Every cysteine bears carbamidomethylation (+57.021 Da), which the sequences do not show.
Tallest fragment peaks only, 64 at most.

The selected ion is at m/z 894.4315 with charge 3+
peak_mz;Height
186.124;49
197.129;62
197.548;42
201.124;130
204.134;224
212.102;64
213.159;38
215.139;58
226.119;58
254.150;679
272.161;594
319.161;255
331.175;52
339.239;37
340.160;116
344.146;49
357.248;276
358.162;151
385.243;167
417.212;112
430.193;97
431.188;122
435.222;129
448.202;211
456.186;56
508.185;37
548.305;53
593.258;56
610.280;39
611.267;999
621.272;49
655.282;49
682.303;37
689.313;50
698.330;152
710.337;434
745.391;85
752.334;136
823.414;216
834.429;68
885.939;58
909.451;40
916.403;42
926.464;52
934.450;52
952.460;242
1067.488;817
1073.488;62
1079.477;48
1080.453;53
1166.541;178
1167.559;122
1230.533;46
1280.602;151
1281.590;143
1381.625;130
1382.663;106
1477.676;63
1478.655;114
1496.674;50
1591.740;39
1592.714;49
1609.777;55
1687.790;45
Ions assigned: y2-H2O at 186.124; b2 at 201.124; y2 at 204.134; int LV at 213.159; b3-H2O at 254.150; b3 at 272.161; y3 at 319.161; int VDE at 344.146; a4 at 357.248; int DEL at 358.162; b4 at 385.243; y4-H2O at 430.193; int SAIY at 435.222; y4 at 448.202; b5 at 548.305; y5-H2O at 593.258; y5 at 611.267; y6 at 710.337; b8-H2O at 745.391; y7 at 823.414; b9 at 926.464; y8-H2O at 934.450; y8 at 952.460; y9 at 1067.488; b10 at 1073.488; y10 at 1166.541; y11 at 1280.602; y12 at 1381.625; y13-H2O at 1477.676; y13-NH3 at 1478.655; y14-NH3 at 1591.740
First choice: LSAIYGGTYM[Oxidation]LNTNVDELVYEN[Deamidated]GK
Reliability: 99%
PTMs: oxidation on M10 and deamidation on N22
Chemical formula: C118H181N27O42S
Monoisotopic mass: 2680.2578 Da
Bonds covered: 17 of 23
Species: Sordaria macrospora

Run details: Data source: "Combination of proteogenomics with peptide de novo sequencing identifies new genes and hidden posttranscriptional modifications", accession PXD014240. The origin of the sample is Sordaria macrospora. The peptides come from proteins digested with trypsin.